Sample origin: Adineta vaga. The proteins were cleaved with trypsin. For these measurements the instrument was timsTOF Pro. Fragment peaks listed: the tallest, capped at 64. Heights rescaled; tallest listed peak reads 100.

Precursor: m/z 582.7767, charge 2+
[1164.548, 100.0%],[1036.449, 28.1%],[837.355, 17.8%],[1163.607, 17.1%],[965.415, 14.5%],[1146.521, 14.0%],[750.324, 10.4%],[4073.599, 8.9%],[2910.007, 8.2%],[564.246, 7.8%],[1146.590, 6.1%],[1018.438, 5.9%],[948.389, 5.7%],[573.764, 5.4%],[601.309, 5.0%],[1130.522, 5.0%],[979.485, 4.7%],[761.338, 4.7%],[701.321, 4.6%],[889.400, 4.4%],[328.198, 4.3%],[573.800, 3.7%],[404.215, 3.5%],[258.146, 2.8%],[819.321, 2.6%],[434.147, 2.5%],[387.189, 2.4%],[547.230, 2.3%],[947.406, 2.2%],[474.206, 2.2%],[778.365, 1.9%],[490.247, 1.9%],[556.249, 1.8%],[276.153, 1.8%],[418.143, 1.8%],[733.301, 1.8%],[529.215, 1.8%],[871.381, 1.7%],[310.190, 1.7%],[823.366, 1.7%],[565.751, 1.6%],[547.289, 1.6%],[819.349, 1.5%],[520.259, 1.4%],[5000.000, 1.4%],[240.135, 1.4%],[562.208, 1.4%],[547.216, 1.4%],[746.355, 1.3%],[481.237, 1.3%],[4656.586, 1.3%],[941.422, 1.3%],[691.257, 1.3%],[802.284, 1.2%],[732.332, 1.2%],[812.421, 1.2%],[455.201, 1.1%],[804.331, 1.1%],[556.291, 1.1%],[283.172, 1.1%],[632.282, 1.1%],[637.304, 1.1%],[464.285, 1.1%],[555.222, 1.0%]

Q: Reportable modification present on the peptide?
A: Yes: carbamidomethylation on C6.

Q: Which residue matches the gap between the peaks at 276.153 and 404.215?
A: The gap is 128.062, which matches glutamine (Q), residue mass 128.059.

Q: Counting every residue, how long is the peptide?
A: 9 residues.

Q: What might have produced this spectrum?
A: KAQSWC(cam)QEK
Estimated confidence: 99%

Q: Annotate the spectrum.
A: 258.146 -> y2-H2O; 276.153 -> y2; 310.190 -> b3-H2O; 328.198 -> b3; 387.189 -> y3-NH3; 404.215 -> y3; 434.147 -> SWC(cam) internal; 474.206 -> y7-H2O(2+); 547.216 -> y4-NH3; 562.208 -> QSWC(cam) internal; 564.246 -> y4; 601.309 -> b5; 733.301 -> y5-NH3; 750.324 -> y5; 761.338 -> b6; 819.349 -> y6-H2O; 837.355 -> y6; 871.381 -> b7-H2O; 889.400 -> b7; 947.406 -> y7-H2O; 948.389 -> y7-NH3; 965.415 -> y7; 1018.438 -> b8; 1036.449 -> y8; 1164.548 -> precursor

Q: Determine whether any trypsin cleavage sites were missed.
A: The missed-cleavage count is 1, with no cut after K1.